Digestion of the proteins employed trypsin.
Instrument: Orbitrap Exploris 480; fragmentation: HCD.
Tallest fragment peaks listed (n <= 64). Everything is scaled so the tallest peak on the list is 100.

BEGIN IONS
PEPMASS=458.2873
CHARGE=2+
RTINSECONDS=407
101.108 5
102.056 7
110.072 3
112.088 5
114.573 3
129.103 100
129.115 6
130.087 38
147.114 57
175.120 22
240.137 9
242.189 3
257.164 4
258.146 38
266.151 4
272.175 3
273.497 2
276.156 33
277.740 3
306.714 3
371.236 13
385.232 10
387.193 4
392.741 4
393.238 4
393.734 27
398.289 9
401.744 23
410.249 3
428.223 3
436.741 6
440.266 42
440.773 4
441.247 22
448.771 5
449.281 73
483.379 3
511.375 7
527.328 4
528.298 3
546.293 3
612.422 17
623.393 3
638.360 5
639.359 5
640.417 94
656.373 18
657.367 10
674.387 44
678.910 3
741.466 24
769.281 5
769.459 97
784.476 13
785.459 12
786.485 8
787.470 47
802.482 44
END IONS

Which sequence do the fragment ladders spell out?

Precursor m/z 458.2873 at 2+ works out to 914.560 Da neutral mass.

y series, read from the C-terminus, starting from water plus a proton (19.018):
y1 147.114: +128.096 = K
y2 276.156: +129.042 = E
y ion 674.387: +398.231 = a stretch of undetermined residues
y ion 802.482: +128.095 = K
MH+ - last y ion: 113.09 = L/I

b ladder, read from the N-terminal end, beginning with a proton (1.007):
b2 242.189: +241.182 = a gap consistent with K + L/I
b3 398.289: +156.100 = R
b4 511.375: +113.086 = L/I
b5 640.417: +129.042 = E
b6 769.459: +129.042 = E
MH+ minus water minus the last b ion: 128.10 = K

IKRLEEK matches; calculated mass 914.555 Da. Telling L from I takes more than these masses.

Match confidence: 0.95
Labelled peaks:
101.108	immonium K
102.056	immonium E
112.088	immonium R-NH3
129.103	y1-H2O
129.115	immonium R
130.087	y1-NH3
147.114	y1
242.189	b2
258.146	y2-H2O
276.156	y2
385.232	b6++
387.193	y3-H2O
392.741	y6-H2O++
398.289	b3
401.744	y6++
449.281	precursor-H2O++
483.379	a4
511.375	b4
612.422	a5
623.393	b5-NH3
640.417	b5
656.373	y5-H2O
674.387	y5
741.466	a6
769.459	b6
784.476	y6-H2O
785.459	y6-NH3
802.482	y6